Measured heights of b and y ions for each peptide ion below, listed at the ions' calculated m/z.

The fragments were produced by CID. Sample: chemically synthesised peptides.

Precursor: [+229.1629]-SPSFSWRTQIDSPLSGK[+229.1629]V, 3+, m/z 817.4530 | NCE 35
1534.785|2 (b11)
1373.784|1 (y11)
1306.674|1 (b9)
1144.677|2 (y9)
1067.578|27 (y17 2+)
1031.593|5 (y8)
1019.052|2 (y16 2+)
988.507|1 (b16 2+)
975.536|2 (y15 2+)
959.997|2 (b15 2+)
921.467|2 (b6)
916.567|49 (y7)
858.486|1 (y13 2+)
829.534|7 (y6)
767.896|100 (b11 2+)
765.446|3 (y12 2+)
735.387|4 (b5)
732.482|6 (y5)
710.383|2 (b10 2+)
687.396|1 (y11 2+)
653.841|3 (b9 2+)
648.355|2 (b4)
619.398|6 (y4)
589.811|1 (b8 2+)
572.842|2 (y9 2+)
539.288|2 (b7 2+)
532.366|3 (y3)
516.300|4 (y8 2+)
317.202|5 (b1)

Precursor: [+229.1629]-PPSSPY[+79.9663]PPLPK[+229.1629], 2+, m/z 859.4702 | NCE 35
1391.717|7 (y10)
1342.665|39 (b10)
1294.665|2 (y9)
1245.612|10 (b9)
1207.633|1 (y8)
1132.528|11 (b8)
1120.600|2 (y7)
1035.475|40 (b7)
1023.548|2 (y6)
938.422|7 (b6)
780.518|30 (y5)
696.362|7 (y10 2+)
695.393|14 (b5)
683.465|9 (y4)
647.836|6 (y9 2+)
604.320|6 (y8 2+)
598.340|7 (b4)
586.413|14 (y3)
560.804|13 (y7 2+)
512.278|2 (y6 2+)
511.308|2 (b3)
473.328|13 (y2)
424.276|2 (b2)
376.276|100 (y1)
327.223|1 (b1)

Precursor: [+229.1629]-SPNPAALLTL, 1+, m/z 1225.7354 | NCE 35
1094.641|55 (b9)
993.593|100 (b8)
909.540|9 (y9)
880.509|83 (b7)
767.425|52 (b6)
698.445|4 (y7)
696.388|21 (b5)
625.351|3 (b4)
528.298|13 (b3)

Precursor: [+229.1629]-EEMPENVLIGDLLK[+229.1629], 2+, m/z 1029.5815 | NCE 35
1699.950|7 (y13)
1682.887|18 (b13)
1570.908|26 (y12)
1569.803|12 (b12)
1456.719|59 (b11)
1439.867|100 (y11)
1342.814|8 (y10)
1341.692|8 (b10)
1284.671|48 (b9)
1213.772|19 (y9)
1171.587|47 (b8)
1099.729|15 (y8)
1058.503|44 (b7)
1000.660|60 (y7)
959.434|31 (b6)
887.576|36 (y6)
845.391|23 (b5)
774.492|76 (y5)
720.437|3 (y11 2+)
717.471|9 (y4)
716.349|4 (b4)
671.911|1 (y10 2+)
619.296|70 (b3)
602.444|85 (y3)
489.360|23 (y2)
488.255|64 (b2)
376.276|32 (y1)
359.213|16 (b1)

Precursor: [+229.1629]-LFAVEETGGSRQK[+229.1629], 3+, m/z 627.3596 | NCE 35
1220.643|3 (y9)
1133.604|2 (b9)
1091.601|2 (y8)
1076.583|2 (b8)
1019.561|4 (b7)
962.558|3 (y7)
918.513|30 (b6)
861.510|87 (y6)
804.489|2 (y5)
789.471|30 (b5)
769.412|47 (y12 2+)
752.901|5 (b12 2+)
747.467|2 (y4)
695.878|29 (y11 2+)
688.872|10 (b11 2+)
660.435|36 (y3)
610.825|7 (y9 2+)
561.360|19 (b3)
546.304|54 (y8 2+)
504.334|19 (y2)
490.323|14 (b2)
481.783|100 (y7 2+)
431.259|5 (y6 2+)
402.748|2 (y5 2+)
376.276|16 (y1)
343.254|19 (b1)
188.642|1 (y1 2+)

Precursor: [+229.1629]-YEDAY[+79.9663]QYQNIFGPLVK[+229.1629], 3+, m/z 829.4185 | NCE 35
1801.767|3 (b12)
1744.746|3 (b11)
1597.677|8 (b10)
1484.593|5 (b9)
1370.550|8 (b8)
1242.492|8 (b7)
1116.698|3 (y8)
1079.428|13 (b6)
1047.511|5 (y15 2+)
1002.655|5 (y7)
951.370|8 (b5)
889.571|76 (y6)
768.443|8 (y11 2+)
742.502|100 (y5)
708.340|5 (b4)
704.414|3 (y10 2+)
685.481|66 (y4)
637.303|5 (b3)
622.882|3 (y9 2+)
588.428|8 (y3)
501.831|3 (y7 2+)
475.344|16 (y2)
445.289|24 (y6 2+)
393.234|8 (b1)
376.276|50 (y1)
343.244|11 (y4 2+)

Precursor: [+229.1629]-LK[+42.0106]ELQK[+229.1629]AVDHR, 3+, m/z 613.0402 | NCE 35
832.001|6 (b10 2+)
763.471|100 (b9 2+)
705.958|1 (b8 2+)
656.424|1 (b7 2+)
642.402|1 (b3)
598.359|1 (y8 2+)
526.273|1 (y4)
312.178|18 (y2)